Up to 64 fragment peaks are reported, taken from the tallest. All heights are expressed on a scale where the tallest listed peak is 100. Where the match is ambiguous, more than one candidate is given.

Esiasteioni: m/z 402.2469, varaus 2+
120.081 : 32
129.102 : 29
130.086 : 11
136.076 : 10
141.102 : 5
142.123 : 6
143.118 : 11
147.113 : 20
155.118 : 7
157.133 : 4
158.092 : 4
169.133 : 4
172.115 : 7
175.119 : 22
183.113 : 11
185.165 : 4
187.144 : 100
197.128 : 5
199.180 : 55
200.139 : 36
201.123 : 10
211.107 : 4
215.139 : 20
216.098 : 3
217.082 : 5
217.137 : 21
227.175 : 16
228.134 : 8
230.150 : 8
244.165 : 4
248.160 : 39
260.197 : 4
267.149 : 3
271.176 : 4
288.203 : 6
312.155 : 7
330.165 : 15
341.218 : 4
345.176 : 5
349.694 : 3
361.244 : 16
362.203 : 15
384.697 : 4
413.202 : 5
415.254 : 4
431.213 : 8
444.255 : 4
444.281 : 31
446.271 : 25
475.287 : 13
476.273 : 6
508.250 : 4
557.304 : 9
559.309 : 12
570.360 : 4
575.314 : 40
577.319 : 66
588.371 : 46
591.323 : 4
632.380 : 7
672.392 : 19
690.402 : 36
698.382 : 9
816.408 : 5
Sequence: ILESTLK - 0.75 or another sequence or form - 0.25
Annotated peaks: 147.113 y1, 260.197 y2, 361.244 y3, 577.319 y5, 690.402 y6, 227.175 b2, 129.102 y1-H2O, 130.086 y1-NH3, 559.309 y5-H2O, 672.392 y6-H2O, 199.180 a2, 312.155 int LES-H2O, 330.165 int LES, 431.213 int LEST

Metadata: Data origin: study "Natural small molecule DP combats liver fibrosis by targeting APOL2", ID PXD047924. The sample was obtained from Homo sapiens. Sample details: strain: LX-2; material: hepatic stellate cell lysate (in vitro labeling); comparison: 10 µM DP-PT probe versus 10 µM DP-PT probe plus 50 µM DP. Digestion: trypsin. The peptide ions were fragmented by HCD; the mass spectrometer was Q Exactive.